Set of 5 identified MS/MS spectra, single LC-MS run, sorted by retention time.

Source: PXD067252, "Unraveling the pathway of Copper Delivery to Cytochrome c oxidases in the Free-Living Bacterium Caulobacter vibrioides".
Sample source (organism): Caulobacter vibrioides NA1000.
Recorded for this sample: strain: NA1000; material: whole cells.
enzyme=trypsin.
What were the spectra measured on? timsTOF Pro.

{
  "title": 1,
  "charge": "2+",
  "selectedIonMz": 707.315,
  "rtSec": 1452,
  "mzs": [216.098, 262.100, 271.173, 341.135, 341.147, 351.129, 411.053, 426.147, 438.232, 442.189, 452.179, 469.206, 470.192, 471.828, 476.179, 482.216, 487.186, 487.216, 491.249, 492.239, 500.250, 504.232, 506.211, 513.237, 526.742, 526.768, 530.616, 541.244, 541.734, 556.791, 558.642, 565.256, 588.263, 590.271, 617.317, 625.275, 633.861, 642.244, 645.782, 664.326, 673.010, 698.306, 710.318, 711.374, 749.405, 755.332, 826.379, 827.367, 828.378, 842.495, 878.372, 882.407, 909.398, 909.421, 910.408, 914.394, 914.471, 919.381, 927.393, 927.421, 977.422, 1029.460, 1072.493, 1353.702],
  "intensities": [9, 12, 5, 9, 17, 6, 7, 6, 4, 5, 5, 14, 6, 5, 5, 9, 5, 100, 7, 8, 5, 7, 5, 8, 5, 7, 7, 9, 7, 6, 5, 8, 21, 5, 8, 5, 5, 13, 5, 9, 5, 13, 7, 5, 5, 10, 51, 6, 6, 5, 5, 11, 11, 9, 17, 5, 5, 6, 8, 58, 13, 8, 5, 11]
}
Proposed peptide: LC(cam)AHC(cam)LATPGADQ
Probability correct: 0.99
Close rivals: none in contention
Molecular formula: C57H92N18O20S2
Cleavages seen: 7 of 12
Protein's organism: Caulobacter vibrioides
Order not shown by the fragments: L1-H4, P9-G10, D12-Q13
Assignments:
m/z 262.100: y2
m/z 341.147: int(PGAD)
m/z 469.206: y5-H2O
m/z 470.192: y5-NH3
m/z 482.216: b4
m/z 487.216: y5
m/z 541.244: b10^2+
m/z 588.263: y6
m/z 625.275: b12-H2O^2+
m/z 642.244: b5
m/z 698.306: parent-H2O^2+
m/z 755.332: b6
m/z 826.379: b7
m/z 909.398: b8-H2O
m/z 914.394: y9-H2O
m/z 927.421: b8

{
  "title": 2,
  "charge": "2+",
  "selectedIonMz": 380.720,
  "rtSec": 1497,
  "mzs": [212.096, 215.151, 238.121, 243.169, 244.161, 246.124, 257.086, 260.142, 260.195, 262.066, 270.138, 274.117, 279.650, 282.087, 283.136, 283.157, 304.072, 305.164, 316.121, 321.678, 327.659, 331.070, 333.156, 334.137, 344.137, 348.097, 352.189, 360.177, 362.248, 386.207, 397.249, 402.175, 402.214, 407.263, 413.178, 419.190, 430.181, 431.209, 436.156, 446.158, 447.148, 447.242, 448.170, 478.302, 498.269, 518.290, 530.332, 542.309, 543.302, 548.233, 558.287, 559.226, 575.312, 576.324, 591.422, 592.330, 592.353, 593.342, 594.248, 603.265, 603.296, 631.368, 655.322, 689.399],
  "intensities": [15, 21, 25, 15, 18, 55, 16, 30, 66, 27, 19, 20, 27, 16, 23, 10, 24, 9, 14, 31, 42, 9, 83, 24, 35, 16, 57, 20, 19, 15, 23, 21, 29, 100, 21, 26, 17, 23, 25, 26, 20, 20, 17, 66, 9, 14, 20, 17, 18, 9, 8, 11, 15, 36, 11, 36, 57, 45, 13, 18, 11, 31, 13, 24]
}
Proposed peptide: APNAFLK
Probability correct: 0.99
Close rivals: none in contention
Molecular formula: C36H57N9O9
Cleavages seen: 5 of 6
Protein's organism: Caulobacter vibrioides
Order not shown by the fragments: L6-K7
Assignments:
m/z 243.169: y2-NH3
m/z 260.195: y2
m/z 283.136: b3
m/z 333.156: int(NAF)
m/z 407.263: y3
m/z 478.302: y4
m/z 575.312: y5-NH3
m/z 592.353: y5
m/z 689.399: y6

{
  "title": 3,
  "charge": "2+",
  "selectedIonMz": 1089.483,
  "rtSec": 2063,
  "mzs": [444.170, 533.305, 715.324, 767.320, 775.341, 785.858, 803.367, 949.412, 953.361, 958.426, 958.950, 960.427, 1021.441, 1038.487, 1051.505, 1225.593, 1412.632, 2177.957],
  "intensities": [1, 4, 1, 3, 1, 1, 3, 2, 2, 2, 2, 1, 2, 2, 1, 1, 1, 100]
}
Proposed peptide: FDYFGHGESSGAFQDGTISR
Probability correct: 0.90
Close rivals: none in contention
Molecular formula: C96H132N26O33
Cleavages seen: 6 of 19
Protein's organism: Caulobacter vibrioides
Order not shown by the fragments: F1-D2, Y3-F4, G5-H6, G7-E8, G11-D15, G16-R20
Assignments:
m/z 533.305: y5
m/z 767.320: b6
m/z 803.367: y16^2+
m/z 949.412: y18-H2O^2+
m/z 953.361: b8
m/z 958.426: y18^2+
m/z 1051.505: y10
m/z 1225.593: y12
m/z 2177.957: parent

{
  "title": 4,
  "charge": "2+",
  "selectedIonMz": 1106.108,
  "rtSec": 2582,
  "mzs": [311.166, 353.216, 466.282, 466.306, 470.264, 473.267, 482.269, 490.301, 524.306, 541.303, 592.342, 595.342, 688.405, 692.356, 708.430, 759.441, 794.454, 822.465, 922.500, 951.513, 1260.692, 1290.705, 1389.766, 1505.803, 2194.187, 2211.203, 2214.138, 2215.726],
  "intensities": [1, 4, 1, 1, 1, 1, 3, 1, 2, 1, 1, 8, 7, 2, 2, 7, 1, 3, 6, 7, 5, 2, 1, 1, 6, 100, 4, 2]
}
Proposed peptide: APALIELNEPQIYAPTTLTR
Probability correct: 0.99
Close rivals: none in contention
Molecular formula: C100H163N25O31
Cleavages seen: 10 of 19
Protein's organism: Caulobacter vibrioides
Order not shown by the fragments: A1-L4, P10-I12, P15-T16, T17-R20
Assignments:
m/z 353.216: b4
m/z 466.306: b5
m/z 470.264: int(IELN)
m/z 473.267: y4-NH3
m/z 490.301: y4
m/z 524.306: int(PALIE)
m/z 595.342: b6
m/z 688.405: y6
m/z 708.430: b7
m/z 759.441: y7
m/z 822.465: b8
m/z 922.500: y8
m/z 951.513: b9
m/z 1260.692: y11
m/z 1505.803: b14-H2O
m/z 2211.203: parent

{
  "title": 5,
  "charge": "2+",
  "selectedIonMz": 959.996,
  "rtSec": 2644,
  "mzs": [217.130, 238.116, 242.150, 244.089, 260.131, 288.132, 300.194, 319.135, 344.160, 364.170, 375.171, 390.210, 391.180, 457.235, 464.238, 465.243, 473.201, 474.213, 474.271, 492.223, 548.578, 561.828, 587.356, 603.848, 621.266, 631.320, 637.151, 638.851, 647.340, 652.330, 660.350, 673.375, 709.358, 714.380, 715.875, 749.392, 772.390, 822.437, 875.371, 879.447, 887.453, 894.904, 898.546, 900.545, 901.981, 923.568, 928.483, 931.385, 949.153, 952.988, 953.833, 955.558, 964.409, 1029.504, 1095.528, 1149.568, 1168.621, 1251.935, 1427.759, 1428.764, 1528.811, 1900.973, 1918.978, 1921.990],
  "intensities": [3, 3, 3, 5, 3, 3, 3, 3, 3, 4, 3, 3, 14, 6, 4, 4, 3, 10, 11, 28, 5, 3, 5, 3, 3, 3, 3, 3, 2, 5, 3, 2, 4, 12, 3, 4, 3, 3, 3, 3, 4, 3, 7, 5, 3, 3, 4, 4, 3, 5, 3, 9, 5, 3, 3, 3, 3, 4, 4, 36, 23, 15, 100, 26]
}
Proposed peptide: FGWTPVM(ox)EGPTIIGLER
Probability correct: 0.90
Close rivals: none in contention
Molecular formula: C88H135N21O25S
Cleavages seen: 6 of 16
Protein's organism: Caulobacter vibrioides
Order not shown by the fragments: F1-W3, P5-E8, P10-I12, G14-R17
Assignments:
m/z 391.180: b3
m/z 457.235: y4-NH3
m/z 474.213: b4-H2O
m/z 474.271: y4
m/z 492.223: b4
m/z 587.356: y5
m/z 714.380: y13^2+
m/z 898.546: y8
m/z 955.558: y9
m/z 964.409: b8
m/z 1427.759: y13
m/z 1528.811: y14
m/z 1918.978: parent